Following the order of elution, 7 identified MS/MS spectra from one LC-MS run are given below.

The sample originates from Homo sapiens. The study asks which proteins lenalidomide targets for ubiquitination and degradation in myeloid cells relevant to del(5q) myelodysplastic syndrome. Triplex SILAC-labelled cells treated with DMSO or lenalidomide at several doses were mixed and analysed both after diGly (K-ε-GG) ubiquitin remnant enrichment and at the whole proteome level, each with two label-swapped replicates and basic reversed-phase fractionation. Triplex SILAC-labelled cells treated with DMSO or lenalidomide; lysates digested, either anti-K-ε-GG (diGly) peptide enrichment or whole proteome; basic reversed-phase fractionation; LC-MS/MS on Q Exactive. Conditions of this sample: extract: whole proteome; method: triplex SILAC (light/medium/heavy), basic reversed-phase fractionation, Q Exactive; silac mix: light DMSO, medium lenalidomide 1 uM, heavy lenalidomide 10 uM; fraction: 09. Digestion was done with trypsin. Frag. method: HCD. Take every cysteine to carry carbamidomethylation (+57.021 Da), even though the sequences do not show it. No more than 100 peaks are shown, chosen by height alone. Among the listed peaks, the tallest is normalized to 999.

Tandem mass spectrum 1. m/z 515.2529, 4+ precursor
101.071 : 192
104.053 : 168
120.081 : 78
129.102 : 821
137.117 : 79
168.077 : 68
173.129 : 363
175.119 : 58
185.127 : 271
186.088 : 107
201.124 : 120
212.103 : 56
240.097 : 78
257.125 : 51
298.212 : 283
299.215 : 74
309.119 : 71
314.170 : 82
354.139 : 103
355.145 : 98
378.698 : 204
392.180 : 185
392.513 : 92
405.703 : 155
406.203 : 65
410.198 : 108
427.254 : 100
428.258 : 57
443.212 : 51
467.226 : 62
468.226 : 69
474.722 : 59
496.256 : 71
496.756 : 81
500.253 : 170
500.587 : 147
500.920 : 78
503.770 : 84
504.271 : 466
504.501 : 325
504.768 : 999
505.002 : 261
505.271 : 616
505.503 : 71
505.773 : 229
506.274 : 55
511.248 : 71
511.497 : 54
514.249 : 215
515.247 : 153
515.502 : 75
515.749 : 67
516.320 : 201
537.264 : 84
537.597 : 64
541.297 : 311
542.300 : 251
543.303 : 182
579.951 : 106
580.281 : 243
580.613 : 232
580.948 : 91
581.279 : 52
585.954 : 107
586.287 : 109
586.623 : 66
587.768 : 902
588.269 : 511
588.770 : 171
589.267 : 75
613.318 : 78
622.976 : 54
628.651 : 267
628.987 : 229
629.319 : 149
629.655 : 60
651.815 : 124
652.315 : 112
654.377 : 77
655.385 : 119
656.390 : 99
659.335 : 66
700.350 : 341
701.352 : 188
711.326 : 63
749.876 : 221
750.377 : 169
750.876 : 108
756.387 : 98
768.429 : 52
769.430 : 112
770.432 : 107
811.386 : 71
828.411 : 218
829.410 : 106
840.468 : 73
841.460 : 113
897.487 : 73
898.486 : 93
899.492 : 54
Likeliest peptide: (carb)-MKQEPVKPEEGRDMANR
Confidence in the match: 99%
Alternatives: -
Observed mass: 2056.982 Da
Fragment assignments: imm Q 101.071; imm M 104.053; y1 175.119; y10+++ 392.180; y10+++ isotope 392.513; y7++ 410.198; y8++ 474.722; y13+++ 500.253; y13+++ isotope 500.587; y13+++ 2nd isotope 500.920; y15+++ 585.954; y15+++ isotope 586.287; y15+++ 2nd isotope 586.623; y10++ 587.768; y10++ isotope 588.269; y10++ 2nd isotope 588.770; y10++ 3rd isotope 589.267; y16+++ 628.651; y16+++ isotope 628.987; y16+++ 2nd isotope 629.319; y16+++ 3rd isotope 629.655; y11++ 651.815; y11++ isotope 652.315; y13++ 749.876; y13++ isotope 750.377; y13++ 2nd isotope 750.876

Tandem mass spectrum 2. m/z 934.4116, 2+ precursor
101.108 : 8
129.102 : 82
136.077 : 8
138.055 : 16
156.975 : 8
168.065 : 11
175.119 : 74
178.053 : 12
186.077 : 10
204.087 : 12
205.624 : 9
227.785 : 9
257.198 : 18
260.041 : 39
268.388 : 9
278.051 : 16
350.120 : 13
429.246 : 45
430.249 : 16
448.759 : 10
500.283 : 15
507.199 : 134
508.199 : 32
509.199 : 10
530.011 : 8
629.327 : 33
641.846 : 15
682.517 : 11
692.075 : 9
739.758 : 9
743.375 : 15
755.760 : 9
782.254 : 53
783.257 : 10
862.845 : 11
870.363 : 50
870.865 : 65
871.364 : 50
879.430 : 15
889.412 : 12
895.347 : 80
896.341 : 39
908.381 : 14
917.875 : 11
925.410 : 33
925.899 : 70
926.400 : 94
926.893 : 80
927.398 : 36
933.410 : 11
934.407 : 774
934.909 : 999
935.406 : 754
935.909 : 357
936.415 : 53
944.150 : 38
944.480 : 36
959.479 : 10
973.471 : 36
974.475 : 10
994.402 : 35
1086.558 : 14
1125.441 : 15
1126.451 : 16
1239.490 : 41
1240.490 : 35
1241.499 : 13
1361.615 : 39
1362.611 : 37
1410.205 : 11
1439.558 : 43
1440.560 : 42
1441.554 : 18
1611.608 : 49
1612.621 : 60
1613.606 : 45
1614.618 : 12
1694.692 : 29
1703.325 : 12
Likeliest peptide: KKGDAENMVLCDGCDR
Confidence in the match: 99%
Alternatives: -
Observed mass: 1866.809 Da
Fragment assignments: a1 101.108; y1 175.119; b2 257.198; b4 429.246; b4 isotope 430.249; b5 500.283; y4 507.199; y4 isotope 508.199; y4 2nd isotope 509.199; b6 629.327; b7 743.375; y6 782.254; y6 isotope 783.257; y15++ 870.363; y15++ isotope 870.865; y15++ 2nd isotope 871.364; y7 895.347; p-H2O++ 925.410; p-NH3++ 925.899; p-NH3++ isotope 926.400; p++ 934.407; p++ isotope 934.909; p++ 2nd isotope 935.406; p++ 3rd isotope 935.909; b9 973.471; b9 isotope 974.475; y8 994.402; b10 1086.558; y9 1125.441; y9 isotope 1126.451; y10 1239.490; y10 isotope 1240.490; y10 2nd isotope 1241.499; b12 1361.615; b12 isotope 1362.611; y12 1439.558; y12 isotope 1440.560; y12 2nd isotope 1441.554; y14 1611.608; y14 isotope 1612.621

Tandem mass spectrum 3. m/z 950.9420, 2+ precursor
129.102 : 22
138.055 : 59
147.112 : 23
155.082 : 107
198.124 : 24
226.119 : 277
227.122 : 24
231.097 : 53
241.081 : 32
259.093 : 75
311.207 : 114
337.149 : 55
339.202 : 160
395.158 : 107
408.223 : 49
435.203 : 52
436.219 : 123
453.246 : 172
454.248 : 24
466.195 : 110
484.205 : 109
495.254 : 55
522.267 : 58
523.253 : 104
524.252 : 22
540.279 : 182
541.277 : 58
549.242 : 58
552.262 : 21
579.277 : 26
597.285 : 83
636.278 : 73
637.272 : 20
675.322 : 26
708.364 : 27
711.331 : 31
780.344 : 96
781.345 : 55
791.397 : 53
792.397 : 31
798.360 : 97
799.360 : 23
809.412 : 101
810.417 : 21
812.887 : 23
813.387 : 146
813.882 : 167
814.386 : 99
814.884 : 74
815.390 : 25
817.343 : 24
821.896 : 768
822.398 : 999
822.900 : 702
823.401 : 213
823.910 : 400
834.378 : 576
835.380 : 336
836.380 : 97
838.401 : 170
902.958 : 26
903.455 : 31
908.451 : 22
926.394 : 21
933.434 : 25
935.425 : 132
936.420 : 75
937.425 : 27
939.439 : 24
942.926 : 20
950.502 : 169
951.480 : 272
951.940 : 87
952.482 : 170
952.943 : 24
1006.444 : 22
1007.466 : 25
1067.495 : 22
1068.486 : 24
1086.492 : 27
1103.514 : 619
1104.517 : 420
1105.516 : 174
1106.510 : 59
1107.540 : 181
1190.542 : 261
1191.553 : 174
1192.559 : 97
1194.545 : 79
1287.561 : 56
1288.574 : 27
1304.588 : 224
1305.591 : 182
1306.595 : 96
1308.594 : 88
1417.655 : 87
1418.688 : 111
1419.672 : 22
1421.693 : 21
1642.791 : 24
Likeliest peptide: EEPGALNSPATPTSNCQK
Confidence in the match: 99%
Alternatives: -
Observed mass: 1899.869 Da
Fragment assignments: y1-H2O 129.102; y1 147.112; internal PG 155.082; internal PGA 226.119; internal PGA isotope 227.122; a2 231.097; b2-H2O 241.081; b2 259.093; internal PGAL 339.202; b4-H2O 395.158; y3 435.203; internal PGALN 453.246; internal PGALN isotope 454.248; b5-H2O 466.195; b5 484.205; internal PGALNS 540.279; internal PGALNS isotope 541.277; y4 549.242; y10++ 552.262; b6-H2O 579.277; b6 597.285; y5 636.278; b7 711.331; b8-H2O 780.344; b8-H2O isotope 781.345; b8 798.360; b8 isotope 799.360; y16-H2O++ 812.887; y16-NH3++ 813.387; y16-NH3++ isotope 813.882; y16-NH3++ 2nd isotope 814.386; y16-NH3++ 3rd isotope 814.884; y7-NH3 817.343; y16++ 821.896; y16++ isotope 822.398; y16++ 2nd isotope 822.900; y16++ 3rd isotope 823.401; y7 834.378; y7 isotope 835.380; y7 2nd isotope 836.380; y8 935.425; y9 1006.444; b11 1067.495; y10-NH3 1086.492; y10 1103.514; y10 isotope 1104.517; y10 2nd isotope 1105.516; y10 3rd isotope 1106.510; y11 1190.542; y11 isotope 1191.553; y11 2nd isotope 1192.559; y12-NH3 1287.561; y12-NH3 isotope 1288.574; y12 1304.588; y12 isotope 1305.591; y12 2nd isotope 1306.595; y13 1417.655; y16 1642.791

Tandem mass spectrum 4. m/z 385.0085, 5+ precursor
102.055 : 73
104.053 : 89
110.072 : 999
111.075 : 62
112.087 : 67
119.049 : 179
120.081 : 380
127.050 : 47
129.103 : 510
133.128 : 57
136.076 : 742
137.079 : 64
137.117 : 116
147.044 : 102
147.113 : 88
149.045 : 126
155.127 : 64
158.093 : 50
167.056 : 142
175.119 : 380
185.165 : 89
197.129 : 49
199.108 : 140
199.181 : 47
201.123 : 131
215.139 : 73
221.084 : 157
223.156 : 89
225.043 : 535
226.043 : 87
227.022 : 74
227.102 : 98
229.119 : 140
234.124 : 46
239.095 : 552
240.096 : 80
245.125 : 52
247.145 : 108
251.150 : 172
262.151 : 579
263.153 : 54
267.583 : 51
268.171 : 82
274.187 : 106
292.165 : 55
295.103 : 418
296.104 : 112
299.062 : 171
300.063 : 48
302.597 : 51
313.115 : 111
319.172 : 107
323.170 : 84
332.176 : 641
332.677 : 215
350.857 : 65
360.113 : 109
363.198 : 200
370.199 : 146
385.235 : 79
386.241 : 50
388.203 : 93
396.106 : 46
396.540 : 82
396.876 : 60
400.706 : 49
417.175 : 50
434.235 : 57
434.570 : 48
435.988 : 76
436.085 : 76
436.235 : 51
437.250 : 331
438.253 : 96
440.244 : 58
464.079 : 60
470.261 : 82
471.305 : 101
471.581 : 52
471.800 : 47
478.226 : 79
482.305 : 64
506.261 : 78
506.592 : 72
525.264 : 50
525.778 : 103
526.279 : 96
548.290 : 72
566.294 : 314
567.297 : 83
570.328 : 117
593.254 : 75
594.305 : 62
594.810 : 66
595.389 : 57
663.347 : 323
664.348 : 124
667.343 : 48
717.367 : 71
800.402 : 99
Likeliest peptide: YKLSEIHHLHPEYVR
Confidence in the match: 99%
Alternatives: -
Observed mass: 1920.006 Da
Fragment assignments: imm E 102.055; imm H 110.072; imm H isotope 111.075; imm R-NH3 112.087; imm Y 136.076; imm Y isotope 137.079; y1-NH3 158.093; y1 175.119; y2 274.187; b2 292.165; y5-H2O++ 323.170; y5++ 332.176; y5++ isotope 332.677; y8+++ 350.857; y9+++ 396.540; y9+++ isotope 396.876; y6++ 400.706; y10+++ 434.235; y10+++ isotope 434.570; b7++ 436.235; y3 437.250; y3 isotope 438.253; y12+++ 506.261; y12+++ isotope 506.592; internal HHLH 525.264; y8++ 525.778; y8++ isotope 526.279; y4 566.294; y4 isotope 567.297; y9++ 594.305; y9++ isotope 594.810; y5 663.347; y5 isotope 664.348; y6 800.402

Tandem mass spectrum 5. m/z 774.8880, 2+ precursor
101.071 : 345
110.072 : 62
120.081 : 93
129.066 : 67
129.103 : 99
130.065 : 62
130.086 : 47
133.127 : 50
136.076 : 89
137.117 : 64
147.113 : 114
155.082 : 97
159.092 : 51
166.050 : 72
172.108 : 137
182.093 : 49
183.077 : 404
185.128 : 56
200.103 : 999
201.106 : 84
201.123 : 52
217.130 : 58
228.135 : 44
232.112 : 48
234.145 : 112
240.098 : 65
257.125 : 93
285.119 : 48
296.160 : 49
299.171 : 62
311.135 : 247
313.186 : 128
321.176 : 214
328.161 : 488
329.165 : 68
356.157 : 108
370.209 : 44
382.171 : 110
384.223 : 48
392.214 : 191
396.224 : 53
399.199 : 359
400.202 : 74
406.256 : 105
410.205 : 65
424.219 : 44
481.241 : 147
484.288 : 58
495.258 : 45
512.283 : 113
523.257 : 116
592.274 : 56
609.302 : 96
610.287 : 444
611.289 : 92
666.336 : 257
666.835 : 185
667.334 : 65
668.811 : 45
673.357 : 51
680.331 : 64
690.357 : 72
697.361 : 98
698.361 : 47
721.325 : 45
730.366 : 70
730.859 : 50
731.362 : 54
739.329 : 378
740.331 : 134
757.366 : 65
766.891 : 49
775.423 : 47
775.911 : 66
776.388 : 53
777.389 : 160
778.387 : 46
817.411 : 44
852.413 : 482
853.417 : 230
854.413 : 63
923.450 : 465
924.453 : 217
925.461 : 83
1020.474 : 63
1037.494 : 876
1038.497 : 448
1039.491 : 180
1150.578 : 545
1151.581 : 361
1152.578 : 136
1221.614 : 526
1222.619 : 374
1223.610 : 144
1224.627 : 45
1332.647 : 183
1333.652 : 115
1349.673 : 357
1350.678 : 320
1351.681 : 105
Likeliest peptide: AQQALNALESMASSK
Confidence in the match: 99%
Alternatives: -
Observed mass: 1547.761 Da
Fragment assignments: imm Q 101.071; y1-H2O 129.103; y1-NH3 130.086; y1 147.113; a2 172.108; b2-H2O 182.093; b2-NH3 183.077; internal AL 185.128; b2 200.103; b2 isotope 201.106; internal LN 228.135; y2 234.145; internal QQ 257.125; internal ALN 299.171; b3-NH3 311.135; internal QAL 313.186; y3 321.176; b3 328.161; b3 isotope 329.165; internal ALNA 370.209; b4-NH3 382.171; y4 392.214; b4 399.199; b4 isotope 400.202; a5 484.288; b5-NH3 495.258; b5 512.283; y5 523.257; y6-H2O 592.274; b6-NH3 609.302; y6 610.287; y6 isotope 611.289; y13-H2O++ 666.336; y13-H2O++ isotope 666.835; y13-H2O++ 2nd isotope 667.334; b7-NH3 680.331; b7 697.361; b7 isotope 698.361; y7-H2O 721.325; y14-H2O++ 730.366; y7 739.329; y7 isotope 740.331; y8 852.413; y8 isotope 853.417; y8 2nd isotope 854.413; y9 923.450; y9 isotope 924.453; y9 2nd isotope 925.461; y10-NH3 1020.474; y10 1037.494; y10 isotope 1038.497; y10 2nd isotope 1039.491; y11 1150.578; y11 isotope 1151.581; y11 2nd isotope 1152.578; y12 1221.614; y12 isotope 1222.619; y13-NH3 1332.647; y13-NH3 isotope 1333.652; y13 1349.673; y13 isotope 1350.678; y13 2nd isotope 1351.681

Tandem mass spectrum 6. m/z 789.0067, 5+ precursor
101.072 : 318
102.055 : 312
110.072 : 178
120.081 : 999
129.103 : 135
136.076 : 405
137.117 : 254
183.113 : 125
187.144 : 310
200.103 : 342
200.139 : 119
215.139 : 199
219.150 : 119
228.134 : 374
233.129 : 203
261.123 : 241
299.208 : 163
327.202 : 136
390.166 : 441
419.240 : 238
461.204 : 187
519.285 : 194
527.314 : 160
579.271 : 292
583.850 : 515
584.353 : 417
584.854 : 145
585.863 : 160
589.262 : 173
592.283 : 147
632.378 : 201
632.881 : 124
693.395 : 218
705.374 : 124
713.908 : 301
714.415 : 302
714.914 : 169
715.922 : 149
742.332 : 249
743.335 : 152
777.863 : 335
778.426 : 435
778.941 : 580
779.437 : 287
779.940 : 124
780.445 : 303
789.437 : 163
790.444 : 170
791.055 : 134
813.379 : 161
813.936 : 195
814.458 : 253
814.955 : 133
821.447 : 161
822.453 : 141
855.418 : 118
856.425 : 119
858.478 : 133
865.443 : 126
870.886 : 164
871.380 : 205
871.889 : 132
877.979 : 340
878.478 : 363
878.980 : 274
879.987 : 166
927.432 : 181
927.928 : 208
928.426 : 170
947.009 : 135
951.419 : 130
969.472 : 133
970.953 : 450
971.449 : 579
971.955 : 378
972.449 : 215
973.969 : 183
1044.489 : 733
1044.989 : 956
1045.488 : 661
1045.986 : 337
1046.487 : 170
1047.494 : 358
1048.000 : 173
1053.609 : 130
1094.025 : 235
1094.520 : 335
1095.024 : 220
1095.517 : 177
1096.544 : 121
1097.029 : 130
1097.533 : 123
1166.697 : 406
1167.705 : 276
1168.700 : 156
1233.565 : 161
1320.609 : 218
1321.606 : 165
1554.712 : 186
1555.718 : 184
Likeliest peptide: TLKEIHLAFLPYEAQVFSLDAPHSTYNLYCPFR
Confidence in the match: 90%
Alternatives: -
Observed mass: 3939.997 Da
Fragment assignments: imm Q 101.072; imm E 102.055; imm H 110.072; imm F 120.081; imm Y 136.076; a2 187.144; internal AQ 200.103; internal QV-CO 200.139; b2 215.139; internal QV 228.134; internal PY-CO 233.129; internal PY 261.123; internal PYE 390.166; y3 419.240; internal PYEA 461.204; b13+++ 519.285; b9++ 527.314; y4 579.271; b10++ 583.850; b10++ isotope 584.353; b10++ 2nd isotope 584.854; internal PYEAQ 589.262; b11++ 632.378; b11++ isotope 632.881; b12++ 713.908; b12++ isotope 714.415; b12++ 2nd isotope 714.914; y5 742.332; y5 isotope 743.335; y12++ 777.863; b13++ 778.426; y13++ 813.379; b14++ 813.936; y6 855.418; y6 isotope 856.425; y14++ 870.886; b15++ 877.979; b15++ isotope 878.478; b15++ 2nd isotope 878.980; y15++ 927.432; y15++ isotope 927.928; y15++ 2nd isotope 928.426; y7 969.472; y16++ 970.953; y16++ isotope 971.449; y16++ 2nd isotope 971.955; y16++ 3rd isotope 972.449; y17++ 1044.489; y17++ isotope 1044.989; y17++ 2nd isotope 1045.488; y17++ 3rd isotope 1045.986; b9 1053.609; y18++ 1094.025; y18++ isotope 1094.520; y18++ 2nd isotope 1095.024; y18++ 3rd isotope 1095.517; b10 1166.697; b10 isotope 1167.705; b10 2nd isotope 1168.700; y9 1233.565; y10 1320.609; y10 isotope 1321.606; y12 1554.712; y12 isotope 1555.718

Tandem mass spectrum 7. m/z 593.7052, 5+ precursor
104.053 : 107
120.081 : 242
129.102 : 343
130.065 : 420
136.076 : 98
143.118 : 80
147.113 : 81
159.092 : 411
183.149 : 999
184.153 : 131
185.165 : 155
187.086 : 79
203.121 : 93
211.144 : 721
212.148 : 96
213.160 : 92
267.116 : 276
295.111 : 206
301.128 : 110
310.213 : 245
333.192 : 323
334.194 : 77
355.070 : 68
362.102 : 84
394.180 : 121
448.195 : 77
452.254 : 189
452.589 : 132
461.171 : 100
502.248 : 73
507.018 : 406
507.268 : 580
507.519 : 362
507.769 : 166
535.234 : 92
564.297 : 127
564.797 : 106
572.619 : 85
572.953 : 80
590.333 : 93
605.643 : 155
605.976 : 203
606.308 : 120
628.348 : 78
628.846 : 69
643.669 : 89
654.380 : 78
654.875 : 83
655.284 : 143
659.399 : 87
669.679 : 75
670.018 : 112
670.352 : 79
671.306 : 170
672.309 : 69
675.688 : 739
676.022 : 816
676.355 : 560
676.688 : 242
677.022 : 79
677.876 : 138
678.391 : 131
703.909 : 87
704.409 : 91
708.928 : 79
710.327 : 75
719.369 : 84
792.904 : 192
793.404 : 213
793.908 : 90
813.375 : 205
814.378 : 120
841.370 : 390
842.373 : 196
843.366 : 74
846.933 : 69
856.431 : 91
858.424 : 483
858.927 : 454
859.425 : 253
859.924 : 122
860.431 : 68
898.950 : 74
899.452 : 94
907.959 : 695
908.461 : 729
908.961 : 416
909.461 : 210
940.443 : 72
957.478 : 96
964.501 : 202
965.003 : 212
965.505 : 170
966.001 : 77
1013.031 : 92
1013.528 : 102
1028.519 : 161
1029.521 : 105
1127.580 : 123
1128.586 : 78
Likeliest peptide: MYVFGGWVPLVMDDVKVATHEKEWK
Confidence in the match: 99%
Alternatives: -
Observed mass: 2963.490 Da
Fragment assignments: imm M 104.053; imm F 120.081; y1-H2O 129.102; imm Y 136.076; y1 147.113; imm W 159.092; internal PL-CO 183.149; internal PL-CO isotope 184.153; internal LV-CO 185.165; internal PL 211.144; internal PL isotope 212.148; internal LV 213.160; a2 267.116; b2 295.111; internal GGW 301.128; internal VPL 310.213; y2 333.192; y2 isotope 334.194; internal MDD 362.102; b3 394.180; internal FGGW 448.195; y11+++ 452.254; y11+++ isotope 452.589; internal VMDD 461.171; y9++ 564.297; y9++ isotope 564.797; y14+++ 572.619; y14+++ isotope 572.953; y4 590.333; y15+++ 605.643; y15+++ isotope 605.976; y15+++ 2nd isotope 606.308; y10++ 628.348; y10++ isotope 628.846; internal PLVMDD 671.306; internal PLVMDD isotope 672.309; y17+++ 675.688; y17+++ isotope 676.022; y17+++ 2nd isotope 676.355; y17+++ 3rd isotope 676.688; y11++ 677.876; y5 719.369; y13++ 792.904; y13++ isotope 793.404; y13++ 2nd isotope 793.908; a7 813.375; a7 isotope 814.378; b7 841.370; b7 isotope 842.373; y6 856.431; y14++ 858.424; y14++ isotope 858.927; y14++ 2nd isotope 859.425; y14++ 3rd isotope 859.924; y15-H2O++ 898.950; y15-NH3++ 899.452; y15++ 907.959; y15++ isotope 908.461; y15++ 2nd isotope 908.961; y15++ 3rd isotope 909.461; b8 940.443; y7 957.478; y16++ 964.501; y16++ isotope 965.003; y16++ 2nd isotope 965.505; y16++ 3rd isotope 966.001; y17++ 1013.031; y17++ isotope 1013.528; y8 1028.519; y8 isotope 1029.521; y9 1127.580; y9 isotope 1128.586